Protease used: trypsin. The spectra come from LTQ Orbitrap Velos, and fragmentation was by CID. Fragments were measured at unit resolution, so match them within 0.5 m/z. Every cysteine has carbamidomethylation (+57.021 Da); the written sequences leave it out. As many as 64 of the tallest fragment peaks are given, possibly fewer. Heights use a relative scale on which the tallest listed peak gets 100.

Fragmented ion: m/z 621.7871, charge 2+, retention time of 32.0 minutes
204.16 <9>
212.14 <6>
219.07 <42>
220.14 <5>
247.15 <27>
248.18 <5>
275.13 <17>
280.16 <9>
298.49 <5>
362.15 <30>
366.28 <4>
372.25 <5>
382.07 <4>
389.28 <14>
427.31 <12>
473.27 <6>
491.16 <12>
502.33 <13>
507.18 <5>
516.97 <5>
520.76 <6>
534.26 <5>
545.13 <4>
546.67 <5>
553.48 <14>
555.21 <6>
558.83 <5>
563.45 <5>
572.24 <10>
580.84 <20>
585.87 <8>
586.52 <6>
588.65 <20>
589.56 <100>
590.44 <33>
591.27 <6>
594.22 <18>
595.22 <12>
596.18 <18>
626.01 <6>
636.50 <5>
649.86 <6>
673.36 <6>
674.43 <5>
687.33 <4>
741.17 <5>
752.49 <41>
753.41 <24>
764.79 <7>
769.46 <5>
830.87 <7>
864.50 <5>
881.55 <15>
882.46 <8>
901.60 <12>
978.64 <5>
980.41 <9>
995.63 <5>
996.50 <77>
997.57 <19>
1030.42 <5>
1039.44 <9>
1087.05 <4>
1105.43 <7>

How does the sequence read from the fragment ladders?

The precursor is at m/z 621.7871, its charge is 2+, and its neutral mass is 1241.560 Da.

The y ions, taken from the C-terminus, build up from water plus a proton (19.018):
y2 204.16: +185.14 = possibly A + N, or G + K/Q
y3 275.13: +70.97 = A
y4 389.28: +114.15 = N
y5 502.33: +113.05 = L/I
y6 589.56: +87.23 = S
y7 752.49: +162.93 = Y
y8 881.55: +129.06 = E
y9 996.50: +114.95 = D
Final y -> MH+: 246.07 = possibly D + M, or F + V, or M(+15.99) + V

From a start of one proton (1.007), the b ions read from the N-terminal end:
b2 247.15: +246.14 = possibly D + M, or F + V, or M(+15.99) + V
b3 362.15: +115.00 = D
b4 491.16: +129.01 = E
b6 741.17: +250.01 = possibly H + L/I, or S + Y
b 1039.44: +298.27 = a gap, left open
Subtract the last b ion from the whole peptide (MH+, less water): 185.12 = possibly A + N, or G + K/Q

Result: [246.14 Da]DEYSLNA[185.14 Da], incomplete where a mass is shown. Any L could be I.

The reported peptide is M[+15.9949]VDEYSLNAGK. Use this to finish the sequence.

Gap 246.14 -> M[+15.9949]V (246.104)
Gap 185.14 -> GK (185.116)
Peptide mass: 1241.560 Da (calculated).

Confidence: confident, 99%
Explained peaks: [(204.16, "y2"), (219.07, "a2"), (247.15, "b2"), (275.13, "y3"), (362.15, "b3"), (372.25, "y4-NH3"), (389.28, "y4"), (473.27, "b4-H2O"), (491.16, "b4"), (502.33, "y5"), (589.56, "y6"), (590.44, "y6 M+1"), (741.17, "b6"), (752.49, "y7"), (753.41, "y7 M+1"), (864.50, "y8-NH3"), (881.55, "y8"), (882.46, "y8 M+1"), (996.50, "y9"), (997.57, "y9 M+1"), (1039.44, "b9")]